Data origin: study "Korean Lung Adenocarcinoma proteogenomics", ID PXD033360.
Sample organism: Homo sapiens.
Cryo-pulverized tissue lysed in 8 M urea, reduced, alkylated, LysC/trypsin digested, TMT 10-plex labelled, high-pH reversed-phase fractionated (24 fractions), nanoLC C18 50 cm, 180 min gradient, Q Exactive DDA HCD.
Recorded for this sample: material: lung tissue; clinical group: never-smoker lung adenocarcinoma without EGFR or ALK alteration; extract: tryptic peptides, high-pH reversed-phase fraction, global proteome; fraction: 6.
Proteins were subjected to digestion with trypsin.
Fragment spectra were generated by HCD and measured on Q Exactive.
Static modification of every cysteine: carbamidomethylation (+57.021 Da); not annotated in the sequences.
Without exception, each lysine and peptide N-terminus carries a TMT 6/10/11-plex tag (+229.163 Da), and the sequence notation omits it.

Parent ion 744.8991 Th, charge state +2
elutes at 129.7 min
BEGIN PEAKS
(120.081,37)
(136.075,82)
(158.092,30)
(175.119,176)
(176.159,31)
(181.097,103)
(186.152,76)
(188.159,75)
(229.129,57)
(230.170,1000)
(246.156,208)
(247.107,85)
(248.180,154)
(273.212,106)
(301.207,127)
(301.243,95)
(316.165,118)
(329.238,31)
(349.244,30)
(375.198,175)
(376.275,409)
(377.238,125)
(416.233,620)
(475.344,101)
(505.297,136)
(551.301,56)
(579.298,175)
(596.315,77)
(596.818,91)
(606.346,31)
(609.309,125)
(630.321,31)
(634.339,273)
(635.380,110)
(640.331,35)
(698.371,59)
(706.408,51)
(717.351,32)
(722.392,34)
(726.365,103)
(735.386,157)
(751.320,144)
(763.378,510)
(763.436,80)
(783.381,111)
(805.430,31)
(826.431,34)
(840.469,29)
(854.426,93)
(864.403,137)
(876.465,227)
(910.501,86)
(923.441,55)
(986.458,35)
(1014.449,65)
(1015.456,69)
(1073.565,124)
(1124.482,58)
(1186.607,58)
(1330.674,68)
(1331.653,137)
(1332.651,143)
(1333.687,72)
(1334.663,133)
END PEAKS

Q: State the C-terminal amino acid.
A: K, that is, lysine.

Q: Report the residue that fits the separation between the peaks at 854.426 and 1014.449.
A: Subtraction gives 160.023, which matches the residue mass of cysteine (C) with carbamidomethylation (160.031).

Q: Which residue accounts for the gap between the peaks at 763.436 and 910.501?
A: Observed 147.065, residue mass 147.068, matched to phenylalanine (F).

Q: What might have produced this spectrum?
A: ADYFGACVK
P(correct): 99%
Other contenders: none

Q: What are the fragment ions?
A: {"230.170": "tag ion", "416.233": "b(2)", "376.275": "y(1)", "579.298": "b(3)", "301.207": "b(1)", "1073.565": "y(7)", "783.381": "b(5)", "635.380": "y(3)", "273.212": "a(1)", "726.365": "b(4)", "475.344": "y(2)", "854.426": "b(6)", "910.501": "y(6)", "136.075": "immonium Y", "763.436": "y(5)", "1015.456": "b(7) iso1", "1014.449": "b(7)", "698.371": "a(4)", "551.301": "a(3)", "706.408": "y(4)", "120.081": "immonium F", "986.458": "a(7)", "826.431": "a(6)"}

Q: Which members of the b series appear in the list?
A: b1, b2, b3, b4, b5, b6 and b7.

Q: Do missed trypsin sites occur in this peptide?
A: None.